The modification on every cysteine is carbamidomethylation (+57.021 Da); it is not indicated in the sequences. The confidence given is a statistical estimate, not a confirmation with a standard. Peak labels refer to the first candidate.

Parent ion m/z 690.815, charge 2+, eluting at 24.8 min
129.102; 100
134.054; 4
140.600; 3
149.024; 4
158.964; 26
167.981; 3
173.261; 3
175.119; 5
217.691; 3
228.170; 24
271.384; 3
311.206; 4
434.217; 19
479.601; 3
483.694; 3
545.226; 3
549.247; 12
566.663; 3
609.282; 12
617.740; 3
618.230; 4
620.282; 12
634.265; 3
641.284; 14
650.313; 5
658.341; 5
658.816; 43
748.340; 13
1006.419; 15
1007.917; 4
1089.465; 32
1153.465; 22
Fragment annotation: y1 (175.119), y3 (434.217), y4 (549.247), y5 (620.282), y6 (748.340), y8 (1006.419), y9 (1153.465), y10 2+ (641.284), b2 (228.170), y9-CH4SO (1089.465), y10-CH4SO 2+ (609.282), b3-CH4SO (311.206), p-CH4SO 2+ (658.816)
Putative peptide: VKM[+15.9949]EEQADQMR (confidence 99%)
Modified residues: oxidation on M3 | Molecular formula: C54H93N17O21S2 | Calculated mass: 1379.6173 Da | Matched intensity: 55% | Cleavages seen: 8 of 10 | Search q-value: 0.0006 | Order taken from the database: Q9-M10

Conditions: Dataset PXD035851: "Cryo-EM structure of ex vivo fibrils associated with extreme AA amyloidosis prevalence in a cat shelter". The biological source of the sample is Felis catus. Conditions of this sample: strain: domestic short hair; material: kidney; health: AA amyloidosis with renal failure; setting: animal shelter. The peptides result from digestion with trypsin. Fragmentation was carried out by HCD, with Q Exactive as the instrument.